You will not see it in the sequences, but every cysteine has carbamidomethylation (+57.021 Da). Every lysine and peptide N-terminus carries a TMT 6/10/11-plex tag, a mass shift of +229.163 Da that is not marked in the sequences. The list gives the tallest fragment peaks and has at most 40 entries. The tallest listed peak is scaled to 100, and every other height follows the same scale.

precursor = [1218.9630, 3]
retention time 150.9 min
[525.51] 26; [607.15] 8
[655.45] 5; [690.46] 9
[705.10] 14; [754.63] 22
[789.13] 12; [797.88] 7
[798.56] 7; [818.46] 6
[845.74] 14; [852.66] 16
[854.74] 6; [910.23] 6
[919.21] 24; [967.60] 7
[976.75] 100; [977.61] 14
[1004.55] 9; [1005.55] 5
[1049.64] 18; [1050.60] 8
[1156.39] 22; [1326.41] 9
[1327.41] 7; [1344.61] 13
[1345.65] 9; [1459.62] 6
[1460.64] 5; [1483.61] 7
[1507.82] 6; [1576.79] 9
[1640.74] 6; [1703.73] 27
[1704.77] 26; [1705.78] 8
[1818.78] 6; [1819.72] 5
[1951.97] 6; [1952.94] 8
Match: SFIKDYPVVSIEDPFDQD(-18.01)DWGAWQK
How sure: 0.40
Other possibilities: SFIKDYPVVSIEDPFDQDD(-18.01)WGAWQK (confidence 0.40); SFIKDYPVVSIEDPFD(-18.01)QDDWGAWQK (confidence 0.10)
Protein match: Alpha-enolase (ENO1, P06733)
Location: 282-306
Neutral mass: 3653.867 Da
Annotation (best match):
[525.51] 26 [b_5 2+]; [607.15] 8 [b_6 2+]
[655.45] 5 [b_7 2+]; [690.46] 9 [y_3]
[705.10] 14 [b_8 2+]; [754.63] 22 [b_9 2+]
[789.13] 12 [b_10-H2O 2+]; [797.88] 7 [b_10 2+]
[798.56] 7 [none]; [818.46] 6 [y_5]
[845.74] 14 [b_11-H2O 2+]; [852.66] 16 [y_12 2+]
[854.74] 6 [b_11 2+]; [910.23] 6 [none]
[919.21] 24 [b_12 2+]; [967.60] 7 [b_13-H2O 2+]
[976.75] 100 [b_13 2+]; [977.61] 14 [none]
[1004.55] 9 [y_6]; [1005.55] 5 [y_6 13C]
[1049.64] 18 [b_5]; [1050.60] 8 [b_5 13C]
[1156.39] 22 [b_16 2+]; [1326.41] 9 [b_19 2+]
[1327.41] 7 [none]; [1344.61] 13 [y_9]
[1345.65] 9 [y_9 13C]; [1459.62] 6 [y_10]
[1460.64] 5 [y_10 13C]; [1483.61] 7 [none]
[1507.82] 6 [b_9]; [1576.79] 9 [none]
[1640.74] 6 [b_24 2+]; [1703.73] 27 [y_12]
[1704.77] 26 [y_12 13C]; [1705.78] 8 [none]
[1818.78] 6 [y_13]; [1819.72] 5 [y_13 13C]
[1951.97] 6 [b_13]; [1952.94] 8 [b_13 13C]

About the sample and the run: This sample is of Homo sapiens origin. Conditions of this sample: fraction: 17. Protease used: trypsin. The fragmentation method was CID, and the measurements were made on Orbitrap Fusion Lumos. Fragments were measured at unit resolution, so match them within 0.5 m/z.